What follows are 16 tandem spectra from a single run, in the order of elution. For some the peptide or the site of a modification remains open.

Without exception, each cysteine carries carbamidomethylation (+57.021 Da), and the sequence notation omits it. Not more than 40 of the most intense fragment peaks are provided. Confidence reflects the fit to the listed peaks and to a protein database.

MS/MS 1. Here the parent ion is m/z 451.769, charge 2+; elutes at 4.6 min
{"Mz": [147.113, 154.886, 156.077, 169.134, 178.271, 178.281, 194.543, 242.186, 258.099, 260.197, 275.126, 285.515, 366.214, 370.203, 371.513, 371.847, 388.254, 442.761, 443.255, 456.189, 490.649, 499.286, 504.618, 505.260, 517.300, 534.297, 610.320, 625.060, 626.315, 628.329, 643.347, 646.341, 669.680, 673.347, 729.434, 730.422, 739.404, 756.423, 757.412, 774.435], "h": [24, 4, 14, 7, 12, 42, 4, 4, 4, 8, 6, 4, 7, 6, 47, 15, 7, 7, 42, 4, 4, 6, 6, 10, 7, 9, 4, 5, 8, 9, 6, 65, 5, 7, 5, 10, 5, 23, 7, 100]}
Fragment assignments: y1+ +K = 147.113, y2+ +L = 260.197, y3+ +Q = 388.254, y4+ +E = 517.300, y5+ +E = 646.341, y6+ +K = 774.435, b5+ = 643.347, b6+ +L = 756.423, y2-H2O+ = 242.186, y4-H2O+ = 499.286, y5-H2O+ = 628.329, y6-NH3+ = 757.412, b5-NH3+ = 626.315, b6-NH3+ = 739.404, b6-NH3++ = 370.203, parent-H2O++ = 442.761, parent-NH3++ = 443.255
Call: KKEEQLK - very likely
Cleavages seen: 6 of 6 | Source protein: Splicing factor 3B subunit 6 (SF3B6, Q9Y3B4) | Taxon: Homo sapiens

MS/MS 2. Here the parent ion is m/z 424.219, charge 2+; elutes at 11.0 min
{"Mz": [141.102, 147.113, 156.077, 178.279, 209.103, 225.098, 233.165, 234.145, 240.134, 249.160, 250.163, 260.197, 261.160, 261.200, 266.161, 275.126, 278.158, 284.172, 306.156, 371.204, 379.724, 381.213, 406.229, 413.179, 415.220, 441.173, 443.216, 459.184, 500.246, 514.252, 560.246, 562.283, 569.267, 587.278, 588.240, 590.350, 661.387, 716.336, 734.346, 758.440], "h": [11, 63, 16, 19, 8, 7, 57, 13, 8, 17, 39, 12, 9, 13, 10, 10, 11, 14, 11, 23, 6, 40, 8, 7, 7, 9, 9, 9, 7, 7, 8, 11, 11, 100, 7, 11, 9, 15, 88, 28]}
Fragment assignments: y1+ +K = 147.113, y2+ +H = 284.172, y3+ +S = 371.204, y4+ +E = 500.246, y5+ +S = 587.278, y6+ +F = 734.346, b2+ +IF = 261.160, y2-H2O+ = 266.161, y5-H2O+ = 569.267, y6-H2O+ = 716.336, a2+ = 233.165, internal-SH = 225.098, internal-SESH = 441.173
Call: IFSESHK - near certain
Cleavages seen: 6 of 6
Probable second peptide in the scan: APAHHPAAISTAK, charge 3, m/z 424.57; its peaks: b3+ = 240.134, y4+ = 406.229, b5+ = 514.252, y6+ = 590.350, y7+ = 661.387, y8+ = 758.440

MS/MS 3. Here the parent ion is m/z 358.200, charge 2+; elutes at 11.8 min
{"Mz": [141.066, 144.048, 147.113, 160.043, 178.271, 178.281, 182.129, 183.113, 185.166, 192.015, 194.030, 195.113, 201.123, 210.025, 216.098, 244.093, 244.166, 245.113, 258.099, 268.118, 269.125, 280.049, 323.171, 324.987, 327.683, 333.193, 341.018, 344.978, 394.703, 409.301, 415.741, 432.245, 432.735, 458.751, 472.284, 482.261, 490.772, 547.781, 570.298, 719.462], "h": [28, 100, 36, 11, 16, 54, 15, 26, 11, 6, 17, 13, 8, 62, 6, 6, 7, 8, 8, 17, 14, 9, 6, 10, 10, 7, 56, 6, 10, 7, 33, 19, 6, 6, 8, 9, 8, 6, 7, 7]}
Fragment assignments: none made
Call: unidentified

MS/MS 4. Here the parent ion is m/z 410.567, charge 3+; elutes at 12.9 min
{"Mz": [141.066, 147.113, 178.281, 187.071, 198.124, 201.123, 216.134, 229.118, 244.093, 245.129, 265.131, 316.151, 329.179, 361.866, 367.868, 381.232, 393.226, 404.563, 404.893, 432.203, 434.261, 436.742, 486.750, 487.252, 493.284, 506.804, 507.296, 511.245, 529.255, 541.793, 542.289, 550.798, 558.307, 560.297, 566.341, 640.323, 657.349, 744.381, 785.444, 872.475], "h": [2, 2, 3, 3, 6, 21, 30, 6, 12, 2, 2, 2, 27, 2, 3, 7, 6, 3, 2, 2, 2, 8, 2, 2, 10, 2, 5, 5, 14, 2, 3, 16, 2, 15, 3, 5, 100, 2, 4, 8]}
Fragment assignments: none made
Call: unknown
Seems to contain ions of: GADLSKPPCRK, charge 3, m/z 410.22; its peaks: y1+ = 147.113, b3+ = 244.093, y4+ = 560.297, y5+ = 657.349, y6+ = 785.444, y7+ = 872.475

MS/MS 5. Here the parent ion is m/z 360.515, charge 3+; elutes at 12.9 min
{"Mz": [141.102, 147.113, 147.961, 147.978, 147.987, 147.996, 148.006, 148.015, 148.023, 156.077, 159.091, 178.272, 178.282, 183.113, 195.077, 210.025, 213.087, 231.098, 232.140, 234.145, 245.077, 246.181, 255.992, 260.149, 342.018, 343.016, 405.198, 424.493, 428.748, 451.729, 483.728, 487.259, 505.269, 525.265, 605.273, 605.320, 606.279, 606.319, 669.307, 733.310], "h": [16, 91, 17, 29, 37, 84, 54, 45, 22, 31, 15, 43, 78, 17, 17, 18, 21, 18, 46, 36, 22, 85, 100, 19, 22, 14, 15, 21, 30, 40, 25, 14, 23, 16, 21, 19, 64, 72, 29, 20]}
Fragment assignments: none made
Call: none found

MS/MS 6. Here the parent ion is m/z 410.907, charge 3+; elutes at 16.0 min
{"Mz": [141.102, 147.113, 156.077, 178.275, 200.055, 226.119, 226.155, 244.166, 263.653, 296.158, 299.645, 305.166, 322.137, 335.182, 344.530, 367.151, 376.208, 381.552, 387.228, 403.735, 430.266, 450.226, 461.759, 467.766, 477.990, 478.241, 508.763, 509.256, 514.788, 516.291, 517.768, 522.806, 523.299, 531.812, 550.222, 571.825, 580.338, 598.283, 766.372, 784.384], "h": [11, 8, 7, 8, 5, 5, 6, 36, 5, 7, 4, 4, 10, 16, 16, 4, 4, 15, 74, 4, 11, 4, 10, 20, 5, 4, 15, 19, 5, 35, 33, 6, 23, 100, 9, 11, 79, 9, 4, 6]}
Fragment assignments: y1+ +K = 147.113, y8++ = 531.812, y9++ +P = 580.338, y9+++ = 387.228, y8-NH3++ = 523.299, y9-NH3++ = 571.825, a2+ = 141.102
Call: APQQYRIRAK - toss-up

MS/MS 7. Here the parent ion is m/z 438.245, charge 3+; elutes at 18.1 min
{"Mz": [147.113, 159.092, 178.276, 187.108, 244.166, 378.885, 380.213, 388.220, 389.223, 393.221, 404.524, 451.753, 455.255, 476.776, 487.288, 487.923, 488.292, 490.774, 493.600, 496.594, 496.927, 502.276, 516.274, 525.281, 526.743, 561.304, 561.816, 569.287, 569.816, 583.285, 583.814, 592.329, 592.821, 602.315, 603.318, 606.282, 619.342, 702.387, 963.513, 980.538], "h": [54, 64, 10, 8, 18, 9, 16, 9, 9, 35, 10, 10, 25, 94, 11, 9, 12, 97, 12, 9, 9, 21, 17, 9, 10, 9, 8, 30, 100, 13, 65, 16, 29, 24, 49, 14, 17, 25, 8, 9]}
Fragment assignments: y1+ +K = 147.113, b8++ = 455.255, b9+ +A = 980.538, b9++ = 490.774, b10++ +W = 583.814, y10-H2O++ = 569.816, b9-NH3+ = 963.513, imm W = 159.092
Call: RVNRPQASAWK - long shot

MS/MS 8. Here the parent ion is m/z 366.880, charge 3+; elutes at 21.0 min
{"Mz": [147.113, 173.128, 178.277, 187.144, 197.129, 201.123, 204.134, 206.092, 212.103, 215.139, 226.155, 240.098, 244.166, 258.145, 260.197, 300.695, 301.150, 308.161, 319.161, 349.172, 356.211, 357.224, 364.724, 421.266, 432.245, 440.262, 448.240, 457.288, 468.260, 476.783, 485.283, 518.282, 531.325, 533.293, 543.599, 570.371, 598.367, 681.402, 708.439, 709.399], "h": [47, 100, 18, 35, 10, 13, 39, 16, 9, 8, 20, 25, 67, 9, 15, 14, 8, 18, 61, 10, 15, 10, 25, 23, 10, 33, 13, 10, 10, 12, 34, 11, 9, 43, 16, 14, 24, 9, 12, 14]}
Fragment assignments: y1+ +K = 147.113, y2+ +P = 244.166, y5++ +RSL = 300.695, y6++ +Q = 364.724, y7++ +L = 421.266, y2-H2O+ = 226.155, y6-NH3++ = 356.211, y8-NH3++ = 476.783, b2-H2O+ = 240.098, internal-RSL = 357.224, internal-LQRS = 485.283
Call: EQLQRSLPK - very likely
Cleavages seen: 5 of 8

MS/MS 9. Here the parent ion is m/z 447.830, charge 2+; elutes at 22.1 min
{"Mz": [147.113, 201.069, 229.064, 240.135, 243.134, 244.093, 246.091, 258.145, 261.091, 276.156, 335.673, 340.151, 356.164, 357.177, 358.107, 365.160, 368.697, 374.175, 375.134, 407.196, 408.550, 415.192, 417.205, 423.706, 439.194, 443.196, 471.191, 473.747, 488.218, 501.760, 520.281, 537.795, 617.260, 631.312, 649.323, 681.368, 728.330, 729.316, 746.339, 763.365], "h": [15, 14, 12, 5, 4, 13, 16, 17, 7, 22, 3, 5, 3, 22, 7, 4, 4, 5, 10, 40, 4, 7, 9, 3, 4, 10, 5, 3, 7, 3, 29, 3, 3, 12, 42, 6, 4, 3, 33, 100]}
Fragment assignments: none made
Call: unknown

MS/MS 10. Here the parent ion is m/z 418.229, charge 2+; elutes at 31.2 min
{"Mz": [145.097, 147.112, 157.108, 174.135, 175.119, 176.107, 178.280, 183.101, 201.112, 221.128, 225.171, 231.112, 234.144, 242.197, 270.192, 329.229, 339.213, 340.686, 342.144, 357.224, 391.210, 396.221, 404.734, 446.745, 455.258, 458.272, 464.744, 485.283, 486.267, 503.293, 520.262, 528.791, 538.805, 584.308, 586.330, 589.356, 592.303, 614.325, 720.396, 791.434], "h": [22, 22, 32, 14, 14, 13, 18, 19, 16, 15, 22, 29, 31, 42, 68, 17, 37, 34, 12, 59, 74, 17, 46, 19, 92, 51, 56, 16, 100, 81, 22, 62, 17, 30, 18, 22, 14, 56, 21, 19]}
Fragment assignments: none made
Call: unidentified

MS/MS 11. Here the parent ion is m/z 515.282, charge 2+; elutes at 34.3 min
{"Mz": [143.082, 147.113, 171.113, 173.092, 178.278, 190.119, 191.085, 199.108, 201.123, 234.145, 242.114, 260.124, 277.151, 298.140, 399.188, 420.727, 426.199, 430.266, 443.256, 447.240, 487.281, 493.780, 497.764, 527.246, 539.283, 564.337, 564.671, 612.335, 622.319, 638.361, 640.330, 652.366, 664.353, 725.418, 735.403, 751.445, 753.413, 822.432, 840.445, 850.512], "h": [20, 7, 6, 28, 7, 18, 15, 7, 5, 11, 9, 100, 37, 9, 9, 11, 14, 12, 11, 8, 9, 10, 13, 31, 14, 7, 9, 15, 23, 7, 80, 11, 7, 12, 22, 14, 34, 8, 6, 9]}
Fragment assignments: none made
Call: no peptide assigned

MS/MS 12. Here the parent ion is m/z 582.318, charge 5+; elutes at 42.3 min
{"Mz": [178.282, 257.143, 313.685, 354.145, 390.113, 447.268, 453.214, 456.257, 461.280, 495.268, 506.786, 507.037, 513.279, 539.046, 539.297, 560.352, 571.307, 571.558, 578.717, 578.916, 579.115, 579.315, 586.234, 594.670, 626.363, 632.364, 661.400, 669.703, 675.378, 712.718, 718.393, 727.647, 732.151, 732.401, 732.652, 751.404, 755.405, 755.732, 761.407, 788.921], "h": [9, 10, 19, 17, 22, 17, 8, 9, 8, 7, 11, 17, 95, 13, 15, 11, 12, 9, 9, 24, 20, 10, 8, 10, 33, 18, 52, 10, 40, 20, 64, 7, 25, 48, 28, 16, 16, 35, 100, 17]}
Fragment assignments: none made
Call: unknown

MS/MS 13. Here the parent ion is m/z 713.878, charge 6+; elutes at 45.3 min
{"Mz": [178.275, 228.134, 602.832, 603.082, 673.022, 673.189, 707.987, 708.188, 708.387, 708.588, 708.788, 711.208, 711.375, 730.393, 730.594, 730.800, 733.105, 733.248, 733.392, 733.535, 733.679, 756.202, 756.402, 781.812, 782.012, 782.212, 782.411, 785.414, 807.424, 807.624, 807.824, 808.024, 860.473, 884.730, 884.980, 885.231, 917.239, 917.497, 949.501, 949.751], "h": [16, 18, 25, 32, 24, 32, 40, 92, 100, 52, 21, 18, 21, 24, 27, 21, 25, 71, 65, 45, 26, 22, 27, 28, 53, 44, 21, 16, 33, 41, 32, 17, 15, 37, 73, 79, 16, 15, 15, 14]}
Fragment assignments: none made
Call: unknown

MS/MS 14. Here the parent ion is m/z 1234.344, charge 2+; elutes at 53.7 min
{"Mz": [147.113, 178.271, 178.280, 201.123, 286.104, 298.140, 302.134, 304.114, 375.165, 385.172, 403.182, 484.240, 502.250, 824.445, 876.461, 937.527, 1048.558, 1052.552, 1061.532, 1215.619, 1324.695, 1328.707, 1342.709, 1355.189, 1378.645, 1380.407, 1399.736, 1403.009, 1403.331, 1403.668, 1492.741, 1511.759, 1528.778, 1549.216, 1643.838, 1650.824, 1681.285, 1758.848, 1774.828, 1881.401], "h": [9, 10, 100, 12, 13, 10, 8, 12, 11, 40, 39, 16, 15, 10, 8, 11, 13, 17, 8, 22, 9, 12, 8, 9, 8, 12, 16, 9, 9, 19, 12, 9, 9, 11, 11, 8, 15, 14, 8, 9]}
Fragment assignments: none made
Call: no confident match

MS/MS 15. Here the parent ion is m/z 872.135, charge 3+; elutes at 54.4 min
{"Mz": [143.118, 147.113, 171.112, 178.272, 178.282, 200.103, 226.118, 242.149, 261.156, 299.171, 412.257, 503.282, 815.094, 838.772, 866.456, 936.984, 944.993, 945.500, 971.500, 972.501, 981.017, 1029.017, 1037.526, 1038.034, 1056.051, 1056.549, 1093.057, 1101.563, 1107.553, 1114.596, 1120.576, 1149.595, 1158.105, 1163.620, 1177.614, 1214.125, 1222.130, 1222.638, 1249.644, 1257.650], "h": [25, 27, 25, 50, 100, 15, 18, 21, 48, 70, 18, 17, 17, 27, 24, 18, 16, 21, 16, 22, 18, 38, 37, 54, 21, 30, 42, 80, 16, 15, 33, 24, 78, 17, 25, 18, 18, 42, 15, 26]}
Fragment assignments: none made
Call: no peptide assigned

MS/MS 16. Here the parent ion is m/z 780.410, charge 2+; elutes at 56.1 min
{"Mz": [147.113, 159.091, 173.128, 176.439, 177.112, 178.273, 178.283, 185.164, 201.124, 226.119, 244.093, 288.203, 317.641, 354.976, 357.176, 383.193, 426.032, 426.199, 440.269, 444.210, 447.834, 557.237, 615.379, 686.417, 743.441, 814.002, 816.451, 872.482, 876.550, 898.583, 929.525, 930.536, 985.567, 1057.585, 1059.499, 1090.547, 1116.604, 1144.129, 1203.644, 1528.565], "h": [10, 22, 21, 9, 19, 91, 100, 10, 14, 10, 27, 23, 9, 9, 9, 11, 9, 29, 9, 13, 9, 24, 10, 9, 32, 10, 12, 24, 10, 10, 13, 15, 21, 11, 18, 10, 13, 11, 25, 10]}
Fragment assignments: none made
Call: unidentified

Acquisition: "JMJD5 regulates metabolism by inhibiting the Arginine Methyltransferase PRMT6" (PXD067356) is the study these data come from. The study's record names Homo sapiens and Mus musculus. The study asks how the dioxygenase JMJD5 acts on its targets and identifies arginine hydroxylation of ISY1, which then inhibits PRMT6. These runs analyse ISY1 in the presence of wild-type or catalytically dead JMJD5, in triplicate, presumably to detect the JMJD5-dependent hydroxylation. Sample conditions: genotype: JMJD5 catalytically dead mutant. The digestion used trypsin. Instrument: Orbitrap Fusion Lumos (fragmentation by HCD).